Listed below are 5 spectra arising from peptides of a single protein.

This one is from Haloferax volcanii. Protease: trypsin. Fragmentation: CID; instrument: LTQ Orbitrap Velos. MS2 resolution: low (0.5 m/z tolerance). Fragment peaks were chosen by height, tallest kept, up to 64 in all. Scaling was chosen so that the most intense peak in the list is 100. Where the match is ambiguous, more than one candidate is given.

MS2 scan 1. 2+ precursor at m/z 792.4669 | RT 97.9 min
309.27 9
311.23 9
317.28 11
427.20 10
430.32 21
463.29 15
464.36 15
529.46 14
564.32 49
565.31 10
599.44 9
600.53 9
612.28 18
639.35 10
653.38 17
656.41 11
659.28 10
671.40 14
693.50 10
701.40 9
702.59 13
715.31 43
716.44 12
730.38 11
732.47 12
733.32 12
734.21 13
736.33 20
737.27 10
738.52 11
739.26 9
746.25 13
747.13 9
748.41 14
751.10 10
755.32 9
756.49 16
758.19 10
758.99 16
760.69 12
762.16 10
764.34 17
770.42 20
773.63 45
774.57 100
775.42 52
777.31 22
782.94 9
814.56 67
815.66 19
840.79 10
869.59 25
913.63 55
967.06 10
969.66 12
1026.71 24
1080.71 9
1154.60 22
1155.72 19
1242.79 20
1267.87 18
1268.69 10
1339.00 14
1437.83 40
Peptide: DLLSELVVDAVLAVK 0.99
Peak annotations:
309.27 9 unknown
311.23 9 unknown
317.28 11 y3
427.20 10 unknown
430.32 21 y4
463.29 15 unknown
464.36 15 unknown
529.46 14 y5
564.32 49 unknown
565.31 10 unknown
599.44 9 unknown
600.53 9 unknown
612.28 18 unknown
639.35 10 unknown
653.38 17 b6-18
656.41 11 unknown
659.28 10 unknown
671.40 14 b6
693.50 10 unknown
701.40 9 unknown
702.59 13 unknown
715.31 43 y7
716.44 12 y7 iso1
730.38 11 unknown
732.47 12 unknown
733.32 12 unknown
734.21 13 unknown
736.33 20 unknown
737.27 10 unknown
738.52 11 unknown
739.26 9 unknown
746.25 13 unknown
747.13 9 unknown
748.41 14 unknown
751.10 10 unknown
755.32 9 unknown
756.49 16 unknown
758.19 10 unknown
758.99 16 unknown
760.69 12 unknown
762.16 10 unknown
764.34 17 unknown
770.42 20 b7
773.63 45 unknown
774.57 100 unknown
775.42 52 unknown
777.31 22 unknown
782.94 9 unknown
814.56 67 y8
815.66 19 y8 iso1
840.79 10 unknown
869.59 25 b8
913.63 55 y9
967.06 10 unknown
969.66 12 unknown
1026.71 24 y10
1080.71 9 unknown
1154.60 22 b11
1155.72 19 y11
1242.79 20 y12
1267.87 18 b12
1268.69 10 b12 iso1
1339.00 14 unknown
1437.83 40 b14

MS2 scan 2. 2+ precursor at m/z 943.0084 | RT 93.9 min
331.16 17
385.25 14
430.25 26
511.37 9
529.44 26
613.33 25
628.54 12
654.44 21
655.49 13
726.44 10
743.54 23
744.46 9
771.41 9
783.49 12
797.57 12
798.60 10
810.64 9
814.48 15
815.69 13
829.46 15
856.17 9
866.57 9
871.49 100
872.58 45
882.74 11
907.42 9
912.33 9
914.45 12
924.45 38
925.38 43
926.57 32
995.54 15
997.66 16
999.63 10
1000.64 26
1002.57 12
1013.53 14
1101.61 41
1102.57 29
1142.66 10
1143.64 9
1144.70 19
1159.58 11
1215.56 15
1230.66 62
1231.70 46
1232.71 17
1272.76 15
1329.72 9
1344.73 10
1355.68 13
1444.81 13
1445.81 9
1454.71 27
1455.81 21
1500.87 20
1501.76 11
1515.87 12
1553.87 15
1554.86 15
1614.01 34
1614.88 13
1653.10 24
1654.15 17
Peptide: EQLAVEAFAEALDIIPR 0.99
Peak annotations:
331.16 17 unknown
385.25 14 y3
430.25 26 unknown
511.37 9 unknown
529.44 26 unknown
613.33 25 y5
628.54 12 unknown
654.44 21 unknown
655.49 13 unknown
726.44 10 y6
743.54 23 unknown
744.46 9 unknown
771.41 9 unknown
783.49 12 unknown
797.57 12 y7
798.60 10 unknown
810.64 9 unknown
814.48 15 y15^2+
815.69 13 unknown
829.46 15 unknown
856.17 9 unknown
866.57 9 unknown
871.49 100 b8-17
872.58 45 b8-17 iso1
882.74 11 unknown
907.42 9 unknown
912.33 9 unknown
914.45 12 unknown
924.45 38 unknown
925.38 43 unknown
926.57 32 y8
995.54 15 unknown
997.66 16 y9
999.63 10 unknown
1000.64 26 unknown
1002.57 12 unknown
1013.53 14 unknown
1101.61 41 unknown
1102.57 29 unknown
1142.66 10 b11-17
1143.64 9 b11-17 iso1
1144.70 19 y10
1159.58 11 b11
1215.56 15 unknown
1230.66 62 unknown
1231.70 46 unknown
1232.71 17 unknown
1272.76 15 b12
1329.72 9 unknown
1344.73 10 y12
1355.68 13 unknown
1444.81 13 unknown
1445.81 9 unknown
1454.71 27 unknown
1455.81 21 unknown
1500.87 20 b14
1501.76 11 b14 iso1
1515.87 12 unknown
1553.87 15 unknown
1554.86 15 unknown
1614.01 34 b15
1614.88 13 b15 iso1
1653.10 24 unknown
1654.15 17 unknown

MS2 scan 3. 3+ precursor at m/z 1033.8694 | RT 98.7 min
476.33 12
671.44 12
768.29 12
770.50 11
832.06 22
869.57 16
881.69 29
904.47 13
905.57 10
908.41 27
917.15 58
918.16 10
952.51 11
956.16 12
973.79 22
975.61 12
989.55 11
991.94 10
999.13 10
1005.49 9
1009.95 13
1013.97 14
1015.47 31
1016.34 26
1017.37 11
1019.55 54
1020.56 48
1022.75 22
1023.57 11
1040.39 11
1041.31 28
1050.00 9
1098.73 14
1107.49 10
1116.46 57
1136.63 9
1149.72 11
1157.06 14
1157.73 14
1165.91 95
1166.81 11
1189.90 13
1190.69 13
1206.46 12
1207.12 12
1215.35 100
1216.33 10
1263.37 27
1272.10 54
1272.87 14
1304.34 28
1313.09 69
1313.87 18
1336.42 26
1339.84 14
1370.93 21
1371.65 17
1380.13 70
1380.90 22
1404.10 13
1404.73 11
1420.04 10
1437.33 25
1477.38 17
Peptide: DLLSELVVDAVLAVKDDDGIDTNNVSIEK 0.99
Peak annotations:
476.33 12 unknown
671.44 12 unknown
768.29 12 unknown
770.50 11 unknown
832.06 22 unknown
869.57 16 unknown
881.69 29 y16^2+
904.47 13 unknown
905.57 10 unknown
908.41 27 unknown
917.15 58 y17^2+
918.16 10 unknown
952.51 11 unknown
956.16 12 unknown
973.79 22 y18^2+
975.61 12 unknown
989.55 11 unknown
991.94 10 unknown
999.13 10 unknown
1005.49 9 unknown
1009.95 13 unknown
1013.97 14 unknown
1015.47 31 unknown
1016.34 26 unknown
1017.37 11 unknown
1019.55 54 y9
1020.56 48 unknown
1022.75 22 y19^2+
1023.57 11 unknown
1040.39 11 unknown
1041.31 28 b20^2+
1050.00 9 unknown
1098.73 14 b21^2+
1107.49 10 unknown
1116.46 57 y21^2+
1136.63 9 unknown
1149.72 11 unknown
1157.06 14 unknown
1157.73 14 unknown
1165.91 95 y22^2+
1166.81 11 unknown
1189.90 13 unknown
1190.69 13 unknown
1206.46 12 unknown
1207.12 12 unknown
1215.35 100 y23^2+
1216.33 10 unknown
1263.37 27 unknown
1272.10 54 y24^2+
1272.87 14 unknown
1304.34 28 y12
1313.09 69 b25^2+
1313.87 18 unknown
1336.42 26 y25^2+
1339.84 14 unknown
1370.93 21 unknown
1371.65 17 unknown
1380.13 70 y26^2+
1380.90 22 unknown
1404.10 13 unknown
1404.73 11 unknown
1420.04 10 unknown
1437.33 25 unknown
1477.38 17 b28^2+

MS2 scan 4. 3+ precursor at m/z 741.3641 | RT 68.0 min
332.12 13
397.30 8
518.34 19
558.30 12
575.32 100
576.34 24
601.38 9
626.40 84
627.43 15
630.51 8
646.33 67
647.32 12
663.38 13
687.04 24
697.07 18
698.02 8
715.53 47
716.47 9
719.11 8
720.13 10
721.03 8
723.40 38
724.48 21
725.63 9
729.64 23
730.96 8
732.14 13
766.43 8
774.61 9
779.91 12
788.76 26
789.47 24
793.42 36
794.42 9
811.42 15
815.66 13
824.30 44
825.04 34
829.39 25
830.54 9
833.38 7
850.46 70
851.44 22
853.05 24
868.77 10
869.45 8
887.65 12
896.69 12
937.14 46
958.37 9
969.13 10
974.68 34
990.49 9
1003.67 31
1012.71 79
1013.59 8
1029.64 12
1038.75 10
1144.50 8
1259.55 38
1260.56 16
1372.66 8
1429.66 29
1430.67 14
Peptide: VVSSLDDIEADDLGFAGSVGQK 0.99
Peak annotations:
332.12 13 y3
397.30 8 y8^2+
518.34 19 y5
558.30 12 y6-17
575.32 100 y6
576.34 24 y6 iso1
601.38 9 b6
626.40 84 unknown
627.43 15 unknown
630.51 8 b12^2+
646.33 67 y7
647.32 12 y7 iso1
663.38 13 unknown
687.04 24 b13^2+
697.07 18 unknown
698.02 8 unknown
715.53 47 b14^2+
716.47 9 unknown
719.11 8 unknown
720.13 10 unknown
721.03 8 unknown
723.40 38 unknown
724.48 21 unknown
725.63 9 unknown
729.64 23 unknown
730.96 8 unknown
732.14 13 unknown
766.43 8 unknown
774.61 9 unknown
779.91 12 b15-18^2+
788.76 26 b15^2+
789.47 24 unknown
793.42 36 y8
794.42 9 y8 iso1
811.42 15 y16^2+ or b8-18
815.66 13 unknown
824.30 44 b16^2+
825.04 34 unknown
829.39 25 b8
830.54 9 b8 iso1
833.38 7 y9-17
850.46 70 y9
851.44 22 y9 iso1
853.05 24 b17^2+
868.77 10 y17^2+
869.45 8 unknown
887.65 12 b18-18^2+
896.69 12 b18^2+
937.14 46 b19-18^2+
958.37 9 b9
969.13 10 y19^2+
974.68 34 b20^2+
990.49 9 unknown
1003.67 31 unknown
1012.71 79 y20^2+
1013.59 8 unknown
1029.64 12 b21-18^2+ or b10
1038.75 10 b21^2+
1144.50 8 b11
1259.55 38 b12
1260.56 16 b12 iso1
1372.66 8 b13
1429.66 29 b14
1430.67 14 b14 iso1

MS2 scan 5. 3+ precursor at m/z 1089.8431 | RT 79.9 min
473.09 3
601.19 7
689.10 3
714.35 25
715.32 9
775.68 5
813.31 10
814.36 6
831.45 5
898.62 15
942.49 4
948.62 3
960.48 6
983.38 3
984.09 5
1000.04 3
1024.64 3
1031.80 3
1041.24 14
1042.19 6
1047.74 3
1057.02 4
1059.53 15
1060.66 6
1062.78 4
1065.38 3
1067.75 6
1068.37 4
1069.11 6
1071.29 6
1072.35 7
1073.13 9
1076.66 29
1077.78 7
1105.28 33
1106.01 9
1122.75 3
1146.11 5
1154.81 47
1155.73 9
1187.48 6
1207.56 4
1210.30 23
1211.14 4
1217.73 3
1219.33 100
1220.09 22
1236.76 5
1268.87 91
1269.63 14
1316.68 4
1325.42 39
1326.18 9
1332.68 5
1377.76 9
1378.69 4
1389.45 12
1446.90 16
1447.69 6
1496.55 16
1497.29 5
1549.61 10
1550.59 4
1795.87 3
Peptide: EM[Oxidation]VDQLVEVGADAVFVGDGIDDM[Oxidation]AQHYLAK 0.98
Peak annotations:
473.09 3 b4-18
601.19 7 b5-18
689.10 3 unknown
714.35 25 b6-18
715.32 9 unknown
775.68 5 unknown
813.31 10 unknown
814.36 6 unknown
831.45 5 b7
898.62 15 y16^2+
942.49 4 b8-18
948.62 3 unknown
960.48 6 unknown
983.38 3 y18^2+
984.09 5 unknown
1000.04 3 unknown
1024.64 3 unknown
1031.80 3 unknown
1041.24 14 y19^2+
1042.19 6 unknown
1047.74 3 unknown
1057.02 4 unknown
1059.53 15 b9
1060.66 6 b9 iso1
1062.78 4 unknown
1065.38 3 unknown
1067.75 6 unknown
1068.37 4 unknown
1069.11 6 unknown
1071.29 6 unknown
1072.35 7 unknown
1073.13 9 unknown
1076.66 29 y20^2+
1077.78 7 unknown
1105.28 33 y21^2+
1106.01 9 unknown
1122.75 3 unknown
1146.11 5 unknown
1154.81 47 y22^2+
1155.73 9 unknown
1187.48 6 b11
1207.56 4 y10
1210.30 23 y23-18^2+
1211.14 4 unknown
1217.73 3 unknown
1219.33 100 y23^2+
1220.09 22 unknown
1236.76 5 unknown
1268.87 91 y24^2+
1269.63 14 unknown
1316.68 4 unknown
1325.42 39 y25^2+
1326.18 9 unknown
1332.68 5 unknown
1377.76 9 y12
1378.69 4 y12 iso1
1389.45 12 y26^2+
1446.90 16 y27^2+
1447.69 6 unknown
1496.55 16 y28^2+
1497.29 5 unknown
1549.61 10 y14
1550.59 4 y14 iso1
1795.87 3 y16

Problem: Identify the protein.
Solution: Thermosome subunit 1 (cct1, O30561).

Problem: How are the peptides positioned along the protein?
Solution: DLLSELVVDAVLAVK (174-188), DLLSELVVDAVLAVKDDDGIDTNNVSIEK (174-202), EMVDQLVEVGADAVFVGDGIDDMAQHYLAK (276-305), VVSSLDDIEADDLGFAGSVGQK (330-351), EQLAVEAFAEALDIIPR (431-447).

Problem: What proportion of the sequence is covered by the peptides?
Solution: 98/560 residues (18%).